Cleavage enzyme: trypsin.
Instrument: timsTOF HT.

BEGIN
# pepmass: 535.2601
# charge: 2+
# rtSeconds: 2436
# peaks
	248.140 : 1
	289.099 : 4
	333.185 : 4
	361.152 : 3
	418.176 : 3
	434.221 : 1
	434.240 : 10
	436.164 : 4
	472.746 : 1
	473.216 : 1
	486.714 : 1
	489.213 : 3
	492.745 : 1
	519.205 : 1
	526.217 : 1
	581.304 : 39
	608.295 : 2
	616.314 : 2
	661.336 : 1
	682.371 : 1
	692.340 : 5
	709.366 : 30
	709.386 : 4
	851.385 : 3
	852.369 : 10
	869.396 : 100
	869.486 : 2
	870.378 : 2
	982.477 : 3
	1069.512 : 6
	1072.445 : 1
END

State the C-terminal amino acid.
R = arginine.

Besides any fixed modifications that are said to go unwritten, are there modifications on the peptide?
Yes - carbamidomethylation on C3.

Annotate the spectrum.
333.185 y3, 434.240 y4, 581.304 y5, 709.366 y6, 869.396 y7, 982.477 y8, 361.152 b3, 489.213 b4, 692.340 y6-NH3, 851.385 y7-H2O, 852.369 y7-NH3, 1069.512 prec, 289.099 int(C[Carbamidomethyl]Q), 436.164 int(C[Carbamidomethyl]QF)

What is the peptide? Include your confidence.
SIC[Carbamidomethyl]QFTASR
Reliability: 99%